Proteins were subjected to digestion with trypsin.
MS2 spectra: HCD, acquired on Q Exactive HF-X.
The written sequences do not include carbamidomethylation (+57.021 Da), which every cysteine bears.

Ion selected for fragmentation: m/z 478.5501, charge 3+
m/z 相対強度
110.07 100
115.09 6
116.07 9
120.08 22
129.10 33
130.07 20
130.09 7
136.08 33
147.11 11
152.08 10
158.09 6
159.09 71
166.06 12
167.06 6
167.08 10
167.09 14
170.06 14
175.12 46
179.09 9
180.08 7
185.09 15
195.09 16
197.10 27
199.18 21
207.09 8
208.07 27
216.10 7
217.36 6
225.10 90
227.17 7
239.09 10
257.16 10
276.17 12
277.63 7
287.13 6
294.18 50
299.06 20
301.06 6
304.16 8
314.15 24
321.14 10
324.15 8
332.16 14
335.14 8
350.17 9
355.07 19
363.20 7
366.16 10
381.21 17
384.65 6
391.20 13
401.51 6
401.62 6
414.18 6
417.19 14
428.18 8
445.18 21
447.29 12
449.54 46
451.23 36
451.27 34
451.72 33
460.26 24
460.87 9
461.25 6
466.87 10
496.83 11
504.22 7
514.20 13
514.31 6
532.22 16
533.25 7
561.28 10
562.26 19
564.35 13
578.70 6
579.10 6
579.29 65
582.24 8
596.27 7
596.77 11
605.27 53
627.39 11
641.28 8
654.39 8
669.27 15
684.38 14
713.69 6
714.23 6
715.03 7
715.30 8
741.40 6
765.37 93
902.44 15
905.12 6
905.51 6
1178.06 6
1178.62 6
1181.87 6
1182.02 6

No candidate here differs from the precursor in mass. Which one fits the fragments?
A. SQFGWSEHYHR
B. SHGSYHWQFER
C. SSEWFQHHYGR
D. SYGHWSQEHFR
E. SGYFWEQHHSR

The answer is B. The b and y ions that match come to 2 for A, 14 for B, 1 for C, 2 for D and 2 for E.

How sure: 0.99
Interpreted peaks:
  110.07 imm. H
  120.08 imm. F
  136.08 imm. Y
  158.09 y1-NH3
  159.09 imm. W
  167.09 int HG-CO
  175.12 y1
  195.09 int HG
  197.10 a2
  207.09 b2-H2O
  225.10 b2
  287.13 y2-NH3
  304.16 y2
  324.15 int HW
  335.14 b6^2
  428.18 b7^2
  445.18 int HGSY
  449.54 y10^3
  451.23 y3
  451.72 y6^2
  504.22 a5
  514.20 b5-H2O
  532.22 b5
  533.25 y7^2
  561.28 y4-H2O
  562.26 y4-NH3
  579.29 y4
  596.27 y9-H2O^2
  605.27 y9^2
  641.28 a6
  669.27 b6
  765.37 y5
  902.44 y6